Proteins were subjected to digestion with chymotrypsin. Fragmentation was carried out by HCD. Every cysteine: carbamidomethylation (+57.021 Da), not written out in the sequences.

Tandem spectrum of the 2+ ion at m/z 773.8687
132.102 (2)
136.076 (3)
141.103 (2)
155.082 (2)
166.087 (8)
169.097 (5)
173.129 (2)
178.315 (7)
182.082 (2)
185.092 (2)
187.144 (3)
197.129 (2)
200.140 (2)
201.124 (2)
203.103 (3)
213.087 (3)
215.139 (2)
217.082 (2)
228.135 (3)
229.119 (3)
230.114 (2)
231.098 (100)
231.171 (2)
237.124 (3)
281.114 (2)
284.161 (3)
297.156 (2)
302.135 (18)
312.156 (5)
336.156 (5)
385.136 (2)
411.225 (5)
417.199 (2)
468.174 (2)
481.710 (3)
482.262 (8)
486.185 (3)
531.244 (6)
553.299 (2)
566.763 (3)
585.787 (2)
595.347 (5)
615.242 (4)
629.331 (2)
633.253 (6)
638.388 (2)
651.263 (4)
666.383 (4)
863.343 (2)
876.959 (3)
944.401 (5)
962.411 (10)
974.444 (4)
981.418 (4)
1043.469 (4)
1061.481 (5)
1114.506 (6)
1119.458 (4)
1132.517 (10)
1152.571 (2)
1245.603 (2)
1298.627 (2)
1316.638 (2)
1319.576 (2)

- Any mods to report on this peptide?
  Negative.

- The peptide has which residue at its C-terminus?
  Aspartate (D)

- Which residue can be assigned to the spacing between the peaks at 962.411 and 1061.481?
  gap=99.070; residue=valine (V); residue mass=99.068

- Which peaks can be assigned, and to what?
  302.135: y3 +APD
231.098: b2 +ET
651.263: b6
863.343: b8 +PD
962.411: b9 +V
1061.481: b10 +V
1132.517: b11 +A
1245.603: b12 +I
1316.638: b13 +A
666.383: y7-H2O
213.087: b2-H2O
385.136: b4-H2O
486.185: b5-H2O
633.253: b6-H2O
944.401: b9-H2O
1043.469: b10-H2O
1114.506: b11-H2O
1298.627: b13-H2O
203.103: a2
141.103: int. AP-CO
169.097: int. AP
217.082: int. DT
312.156: int. PDV
411.225: int. PDVV
482.262: int. PDVVA
595.347: int. PDVVAI

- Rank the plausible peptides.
  ETGDTFPDVVAIAPD
P(correct): 0.99
Runners-up: none

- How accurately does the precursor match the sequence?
  The calculated m/z equals 773.8672; accordingly, the error equals +1.9 ppm.

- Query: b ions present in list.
  b2, b6, b8, b9, b10, b11, b12 and b13.